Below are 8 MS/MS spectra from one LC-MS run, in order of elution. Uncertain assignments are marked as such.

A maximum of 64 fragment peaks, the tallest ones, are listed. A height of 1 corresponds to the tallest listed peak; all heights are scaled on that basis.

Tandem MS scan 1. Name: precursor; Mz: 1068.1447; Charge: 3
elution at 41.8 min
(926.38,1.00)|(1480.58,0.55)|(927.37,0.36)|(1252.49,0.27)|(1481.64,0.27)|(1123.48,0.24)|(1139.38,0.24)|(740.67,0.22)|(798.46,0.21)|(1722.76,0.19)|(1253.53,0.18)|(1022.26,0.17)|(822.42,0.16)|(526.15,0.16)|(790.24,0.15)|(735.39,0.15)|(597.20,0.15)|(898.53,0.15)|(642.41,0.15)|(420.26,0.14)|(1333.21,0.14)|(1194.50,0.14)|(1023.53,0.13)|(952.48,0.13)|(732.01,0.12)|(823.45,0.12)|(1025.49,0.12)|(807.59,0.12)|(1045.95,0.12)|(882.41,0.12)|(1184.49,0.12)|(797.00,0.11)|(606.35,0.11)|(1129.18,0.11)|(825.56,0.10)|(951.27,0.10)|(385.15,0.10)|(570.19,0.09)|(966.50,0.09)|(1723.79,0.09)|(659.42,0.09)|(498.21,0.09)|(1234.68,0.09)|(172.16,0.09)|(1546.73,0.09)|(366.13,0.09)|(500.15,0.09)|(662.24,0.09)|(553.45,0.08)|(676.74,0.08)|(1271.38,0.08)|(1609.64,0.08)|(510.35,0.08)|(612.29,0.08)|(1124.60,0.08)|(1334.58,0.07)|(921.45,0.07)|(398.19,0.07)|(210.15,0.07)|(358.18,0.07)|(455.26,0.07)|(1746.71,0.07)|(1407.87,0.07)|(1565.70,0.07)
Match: no confident match

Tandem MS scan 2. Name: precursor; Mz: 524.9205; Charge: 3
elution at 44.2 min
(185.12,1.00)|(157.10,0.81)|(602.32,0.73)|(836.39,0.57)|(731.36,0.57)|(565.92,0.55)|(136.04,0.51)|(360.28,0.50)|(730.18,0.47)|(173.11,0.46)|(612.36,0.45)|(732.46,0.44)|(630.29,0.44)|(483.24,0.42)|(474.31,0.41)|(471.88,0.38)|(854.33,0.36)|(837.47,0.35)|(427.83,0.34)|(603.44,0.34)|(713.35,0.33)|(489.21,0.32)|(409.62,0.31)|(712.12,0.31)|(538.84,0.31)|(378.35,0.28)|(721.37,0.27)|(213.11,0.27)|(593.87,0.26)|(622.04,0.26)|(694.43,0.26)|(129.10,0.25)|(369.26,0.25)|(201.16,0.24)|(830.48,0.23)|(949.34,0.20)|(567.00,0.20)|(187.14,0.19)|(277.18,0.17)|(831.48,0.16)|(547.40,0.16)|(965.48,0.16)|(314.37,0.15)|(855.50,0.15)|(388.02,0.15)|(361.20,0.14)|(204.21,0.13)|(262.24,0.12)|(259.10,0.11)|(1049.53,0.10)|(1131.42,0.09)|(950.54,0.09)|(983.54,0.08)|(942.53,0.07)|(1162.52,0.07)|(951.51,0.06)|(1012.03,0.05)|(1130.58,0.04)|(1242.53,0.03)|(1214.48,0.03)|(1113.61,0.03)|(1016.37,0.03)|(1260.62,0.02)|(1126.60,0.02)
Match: IAEEFEVELERGK, carrying an aluminium ion in place of three protons (+23.958 Da) at an undetermined site (90%)
Peak identities: b2 = 185.12, a2 = 157.10, y5 = 602.32, y9^2+ = 565.92, y3 or b6^2+ = 360.28, y12^2+ = 730.18, y10^2+ = 630.29, y7 = 854.33, y7^2+ = 427.83, y5 M+1 = 603.44, y4 = 489.21, b7^2+ = 409.62, y6^2+ = 378.35, y12-18^2+ = 721.37, y1-18 = 129.10, y6-18^2+ = 369.26, y2-17 = 187.14, y7 M+1 = 855.50, y2 = 204.21, y8 = 983.54, y9 = 1130.58, y10-17 = 1242.53, y9-17 = 1113.61

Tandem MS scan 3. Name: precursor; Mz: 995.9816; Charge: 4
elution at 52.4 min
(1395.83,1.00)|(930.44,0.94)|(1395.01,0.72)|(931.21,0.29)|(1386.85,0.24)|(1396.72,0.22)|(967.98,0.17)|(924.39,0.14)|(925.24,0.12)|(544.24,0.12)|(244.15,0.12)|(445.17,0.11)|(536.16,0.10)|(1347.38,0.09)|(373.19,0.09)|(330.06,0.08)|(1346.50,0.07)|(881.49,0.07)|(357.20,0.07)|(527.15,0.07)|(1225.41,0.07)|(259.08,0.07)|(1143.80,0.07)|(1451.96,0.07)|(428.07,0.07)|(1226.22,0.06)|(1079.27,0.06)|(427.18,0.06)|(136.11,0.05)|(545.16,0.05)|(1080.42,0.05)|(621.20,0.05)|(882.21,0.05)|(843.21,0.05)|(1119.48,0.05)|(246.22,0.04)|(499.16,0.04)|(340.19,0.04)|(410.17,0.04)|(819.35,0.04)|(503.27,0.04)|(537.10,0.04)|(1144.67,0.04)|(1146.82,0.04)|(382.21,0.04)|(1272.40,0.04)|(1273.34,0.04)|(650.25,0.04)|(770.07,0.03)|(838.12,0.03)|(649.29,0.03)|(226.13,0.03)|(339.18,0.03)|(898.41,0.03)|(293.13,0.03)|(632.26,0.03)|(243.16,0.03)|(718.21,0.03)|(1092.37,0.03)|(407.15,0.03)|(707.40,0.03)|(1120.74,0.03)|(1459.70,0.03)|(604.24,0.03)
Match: SGNADVYENEIPGGQYTNLHFQAHSMGLGNKFKEVK isolated at M+1 (80%)
Peak identities: y25^3+ = 930.44, y25^2+ = 1395.01, y26^3+ = 967.98, y25-18^3+ or y25-17^3+ = 924.39, b6 = 544.24, b5 = 445.17, b4 = 330.06, b13 = 1346.50, y3-18 = 357.20, b6-17 = 527.15, b3 = 259.08, y20^2+ = 1143.80, b5-17 = 428.07, b10 = 1079.27, b5-18 = 427.18, imm(Y) = 136.11, b6 M+1 = 545.16, y2 = 246.22, b8-17 = 819.35, y4 = 503.27, y5 = 650.25, y5-18 = 632.26, b7 = 707.40, b27^2+ = 1459.70

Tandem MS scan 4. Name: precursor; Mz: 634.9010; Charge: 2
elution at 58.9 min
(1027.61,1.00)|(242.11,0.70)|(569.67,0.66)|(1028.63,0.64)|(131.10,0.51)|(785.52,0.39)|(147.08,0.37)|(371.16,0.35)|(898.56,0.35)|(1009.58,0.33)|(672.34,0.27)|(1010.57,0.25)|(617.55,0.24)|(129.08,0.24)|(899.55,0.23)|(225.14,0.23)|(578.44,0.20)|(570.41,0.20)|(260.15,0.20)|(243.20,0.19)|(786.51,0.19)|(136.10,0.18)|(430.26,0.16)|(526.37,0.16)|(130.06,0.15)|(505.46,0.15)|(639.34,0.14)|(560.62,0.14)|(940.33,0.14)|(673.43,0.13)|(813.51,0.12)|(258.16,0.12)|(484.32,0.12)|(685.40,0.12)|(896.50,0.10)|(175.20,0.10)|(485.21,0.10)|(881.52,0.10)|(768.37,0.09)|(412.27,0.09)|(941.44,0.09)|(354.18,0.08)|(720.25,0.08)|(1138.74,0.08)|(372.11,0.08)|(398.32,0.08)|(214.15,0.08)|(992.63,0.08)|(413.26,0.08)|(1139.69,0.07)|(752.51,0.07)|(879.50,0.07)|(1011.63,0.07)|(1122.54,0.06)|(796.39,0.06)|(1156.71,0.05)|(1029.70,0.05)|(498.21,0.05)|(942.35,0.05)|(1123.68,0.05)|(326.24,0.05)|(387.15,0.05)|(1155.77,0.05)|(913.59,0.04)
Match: LQELLNKGLIK (99%)
Modified residues: none
Chemical formula: C58H105N15O16
Mass error: +0.8 ppm
Peak identities: y9 = 1027.61, b2 = 242.11, y9 M+1 = 1028.63, y7 = 785.52, y1 = 147.08, b3 = 371.16, y8 = 898.56, b9 = 1009.58, y6 = 672.34, y1-18 = 129.08, y8 M+1 = 899.55, b2-17 = 225.14, y10^2+ = 578.44, y2 = 260.15, y7 M+1 = 786.51, y4 = 430.26, b9^2+ or y9-18^2+ = 505.46, y6 M+1 = 673.43, b4 = 484.32, b8 = 896.50, y8-17 = 881.52, y4-18 = 412.27, b3-17 = 354.18, y10-17 = 1138.74, b3 M+1 = 372.11, a2 = 214.15, b9-17 = 992.63, b8-17 = 879.50, b10 = 1122.54, b10 M+1 = 1123.68, y10 = 1155.77

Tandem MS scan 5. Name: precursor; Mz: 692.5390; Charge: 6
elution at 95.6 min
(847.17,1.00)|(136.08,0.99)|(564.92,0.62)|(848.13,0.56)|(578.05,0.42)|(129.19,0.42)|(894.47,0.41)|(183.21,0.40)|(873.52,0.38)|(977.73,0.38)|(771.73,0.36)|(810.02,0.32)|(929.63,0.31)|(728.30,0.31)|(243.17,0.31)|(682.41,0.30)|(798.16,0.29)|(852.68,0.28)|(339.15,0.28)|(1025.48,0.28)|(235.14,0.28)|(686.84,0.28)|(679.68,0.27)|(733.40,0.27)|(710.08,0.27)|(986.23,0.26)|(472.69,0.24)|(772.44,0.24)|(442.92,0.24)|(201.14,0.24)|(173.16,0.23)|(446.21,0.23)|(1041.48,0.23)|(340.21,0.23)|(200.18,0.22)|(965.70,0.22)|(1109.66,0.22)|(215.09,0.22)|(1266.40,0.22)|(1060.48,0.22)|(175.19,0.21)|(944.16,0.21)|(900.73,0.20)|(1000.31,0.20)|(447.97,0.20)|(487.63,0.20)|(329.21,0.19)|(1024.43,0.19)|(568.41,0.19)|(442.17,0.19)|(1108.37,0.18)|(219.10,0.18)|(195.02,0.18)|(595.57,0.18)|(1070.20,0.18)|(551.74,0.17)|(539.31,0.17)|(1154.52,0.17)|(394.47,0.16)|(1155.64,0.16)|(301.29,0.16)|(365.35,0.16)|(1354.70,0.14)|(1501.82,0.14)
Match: AQEIAIQNRLPTVYLVDSGGAFLPLQAELFPDKQHGGR isolated at M+1 (85%)
Modified residues: none
Chemical formula: C187H294N52O55
Peak identities: y15^2+ = 847.17, imm(Y) = 136.08, y10^2+ = 578.05, y8 = 894.47, y6 = 682.41, y9 = 1041.48, b2 = 200.18, a10 = 1109.66, y2-17 = 215.09, y1 = 175.19, y8^2+ = 447.97, b3 = 329.21, b9 or y9-17 = 1024.43, b4 = 442.17, y10 = 1154.52, a3 = 301.29, y12 = 1354.70

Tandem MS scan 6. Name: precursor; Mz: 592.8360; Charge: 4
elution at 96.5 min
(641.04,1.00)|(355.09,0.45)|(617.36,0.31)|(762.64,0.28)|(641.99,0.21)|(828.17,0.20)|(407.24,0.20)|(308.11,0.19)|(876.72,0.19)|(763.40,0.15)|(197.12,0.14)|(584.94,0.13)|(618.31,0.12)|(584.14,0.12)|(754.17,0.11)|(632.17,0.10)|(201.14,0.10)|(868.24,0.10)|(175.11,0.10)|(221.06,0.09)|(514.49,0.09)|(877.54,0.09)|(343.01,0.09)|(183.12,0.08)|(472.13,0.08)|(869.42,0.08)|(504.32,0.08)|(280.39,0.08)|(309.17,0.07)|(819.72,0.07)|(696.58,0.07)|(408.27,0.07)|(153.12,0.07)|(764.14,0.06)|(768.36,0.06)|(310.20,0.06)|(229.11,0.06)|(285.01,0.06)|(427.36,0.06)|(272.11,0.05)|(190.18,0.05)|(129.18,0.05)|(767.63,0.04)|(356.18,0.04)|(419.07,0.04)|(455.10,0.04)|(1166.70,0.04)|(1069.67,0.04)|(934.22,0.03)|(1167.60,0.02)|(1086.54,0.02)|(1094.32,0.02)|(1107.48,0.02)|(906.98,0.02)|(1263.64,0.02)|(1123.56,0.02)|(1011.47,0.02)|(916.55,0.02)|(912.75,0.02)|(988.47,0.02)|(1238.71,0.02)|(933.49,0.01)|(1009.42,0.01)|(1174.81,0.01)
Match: PVIPPIPMNEPPPGFRDILLR (99%)
Modified residues: none
Chemical formula: C111H178N28O27S
Mass error: +0.5 ppm
Peak identities: y11^2+ = 641.04, b6 = 617.36, y13^2+ = 762.64, y14^2+ = 828.17, b4 = 407.24, y15^2+ = 876.72, b2 = 197.12, b6 M+1 = 618.31, y3^2+ = 201.14, y1 = 175.11, y4 = 514.49, b5 = 504.32, b4 M+1 = 408.27, y6-18 = 767.63, y10-17 = 1166.70, y9-17 = 1069.67

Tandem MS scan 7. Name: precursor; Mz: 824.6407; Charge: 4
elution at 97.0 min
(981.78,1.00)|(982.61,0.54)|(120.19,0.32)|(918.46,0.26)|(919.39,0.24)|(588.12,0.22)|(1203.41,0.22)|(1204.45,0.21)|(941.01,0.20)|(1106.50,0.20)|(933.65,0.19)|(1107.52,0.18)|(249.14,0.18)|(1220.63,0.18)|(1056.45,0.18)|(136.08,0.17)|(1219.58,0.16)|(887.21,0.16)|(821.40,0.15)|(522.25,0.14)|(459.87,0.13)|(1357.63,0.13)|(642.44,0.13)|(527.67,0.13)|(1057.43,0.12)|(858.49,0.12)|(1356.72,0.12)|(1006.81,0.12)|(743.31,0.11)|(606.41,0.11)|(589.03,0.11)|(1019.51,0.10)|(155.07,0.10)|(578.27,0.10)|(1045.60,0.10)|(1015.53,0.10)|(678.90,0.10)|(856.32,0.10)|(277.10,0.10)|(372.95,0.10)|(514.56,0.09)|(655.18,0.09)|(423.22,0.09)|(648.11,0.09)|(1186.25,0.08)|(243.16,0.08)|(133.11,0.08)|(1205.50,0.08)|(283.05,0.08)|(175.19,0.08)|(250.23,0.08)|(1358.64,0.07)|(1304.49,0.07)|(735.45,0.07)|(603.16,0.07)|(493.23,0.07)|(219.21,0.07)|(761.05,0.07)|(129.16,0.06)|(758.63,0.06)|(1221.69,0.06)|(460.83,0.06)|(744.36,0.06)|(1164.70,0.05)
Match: IYAEDPDNNFMPGAGPLLHLSTPPSDVFTR with an aluminium ion in place of three protons (+23.958 Da); the site is not settled (90%)
Peak identities: y19^2+ = 981.78, imm(F) = 120.19, y8 = 918.46, b10 = 1203.41, y10 = 1106.50, a2 = 249.14, b9 = 1056.45, imm(Y) = 136.08, y11 = 1219.58, y7 = 821.40, y4 = 522.25, y8^2+ = 459.87, b9 M+1 = 1057.43, y12 = 1356.72, y9 = 1019.51, y12^2+ = 678.90, b2 = 277.10, y3 = 423.22, y1 = 175.19, y24^2+ = 1304.49, y13^2+ = 735.45

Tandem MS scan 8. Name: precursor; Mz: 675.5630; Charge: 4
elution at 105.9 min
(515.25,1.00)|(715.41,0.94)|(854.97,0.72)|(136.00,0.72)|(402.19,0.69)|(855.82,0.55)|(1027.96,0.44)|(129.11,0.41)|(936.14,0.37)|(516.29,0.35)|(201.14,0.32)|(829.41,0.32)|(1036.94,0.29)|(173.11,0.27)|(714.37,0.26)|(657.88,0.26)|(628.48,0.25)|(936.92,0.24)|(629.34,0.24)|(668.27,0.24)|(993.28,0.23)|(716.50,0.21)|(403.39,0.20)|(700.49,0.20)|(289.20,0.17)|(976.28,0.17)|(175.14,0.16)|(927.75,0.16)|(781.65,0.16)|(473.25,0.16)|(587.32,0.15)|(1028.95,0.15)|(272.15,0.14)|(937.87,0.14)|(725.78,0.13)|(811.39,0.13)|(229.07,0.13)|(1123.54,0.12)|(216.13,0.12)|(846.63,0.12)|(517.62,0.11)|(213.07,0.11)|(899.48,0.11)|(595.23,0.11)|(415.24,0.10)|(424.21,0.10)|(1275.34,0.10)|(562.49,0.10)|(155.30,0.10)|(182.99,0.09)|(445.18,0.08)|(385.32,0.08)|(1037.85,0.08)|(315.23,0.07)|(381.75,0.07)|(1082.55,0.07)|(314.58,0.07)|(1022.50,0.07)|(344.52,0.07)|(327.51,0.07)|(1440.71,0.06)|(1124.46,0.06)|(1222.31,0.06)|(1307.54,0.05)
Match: CCTKPESERM(ox)PCT(-h2o)EDYLSLILNR (10%); or CCTKPESERM(ox)PCTED(-h2o)YLSLILNR (10%); or CCT(-h2o)KPESERM(ox)PCTEDYLSLILNR (5%); or CCTKPE(-h2o)SERM(ox)PCTEDYLSLILNR (5%)
The doubt is over which residue is modified.
Peak identities, taking the likeliest candidate: y4 = 515.25, y6 = 715.41, b15^2+ = 854.97, imm(Y) = 136.00, y3 = 402.19, b16^2+ = 936.14, y4 M+1 = 516.29, y5 = 628.48, b17^2+ = 993.28, y6 M+1 = 716.50, y2 = 289.20, y16^2+ = 976.28, y1 = 175.14, y2-17 = 272.15, y7-17 = 811.39, y19-18^2+ = 1123.54, b9^2+ = 517.62, y5^2+ = 314.58

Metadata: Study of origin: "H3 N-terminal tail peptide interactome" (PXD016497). Sample species: Xenopus laevis. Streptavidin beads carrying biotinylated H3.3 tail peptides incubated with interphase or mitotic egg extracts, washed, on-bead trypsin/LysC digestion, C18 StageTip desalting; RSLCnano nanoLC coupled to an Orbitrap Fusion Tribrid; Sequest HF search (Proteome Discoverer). Sample details: material: egg extract; extract: biotinylated H3.3 N-terminal tail peptide pull-down, streptavidin beads. Digestion of the proteins employed trypsin. For these spectra the fragmentation method was HCD. Fragment m/z values are accurate only to about 0.5.